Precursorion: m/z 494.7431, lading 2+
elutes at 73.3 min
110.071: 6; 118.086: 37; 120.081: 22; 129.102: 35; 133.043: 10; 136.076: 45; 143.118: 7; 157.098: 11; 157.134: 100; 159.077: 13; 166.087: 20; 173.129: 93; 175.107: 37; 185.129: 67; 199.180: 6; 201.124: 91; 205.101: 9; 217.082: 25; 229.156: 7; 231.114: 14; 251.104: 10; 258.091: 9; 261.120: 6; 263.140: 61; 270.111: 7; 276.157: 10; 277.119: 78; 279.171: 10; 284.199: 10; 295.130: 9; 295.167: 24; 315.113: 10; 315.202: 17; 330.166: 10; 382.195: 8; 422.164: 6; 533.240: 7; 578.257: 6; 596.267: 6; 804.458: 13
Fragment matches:
ion	m/z
y1	118.086
Imm-C(cam)	133.043
y2-18	157.098
a2	157.134
y2	175.107
b2	185.129
int DGP	270.111
y3	276.157
b3	284.199
int GPC(+57.02)	315.113
y5	533.240
Candidate peptides:
  ALVDGPC(+57.02)TGV [very strong]
Molecular formula: C41H69N11O15S
Error: +2.1 ppm
Bonds covered: 6 of 9
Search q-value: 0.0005
Protein match: Large ribosomal subunit protein eL14 (rpl14, Q6DRN7)
Residues: 36-45
Protein's organism: Danio rerio
Termini: one end was not made by the enzyme

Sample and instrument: Taxon: Danio rerio. Experimental condition: material: gut; genotype: wild type. The peptides result from digestion with trypsin. Instrument = Orbitrap Exploris 480; fragmentation = HCD.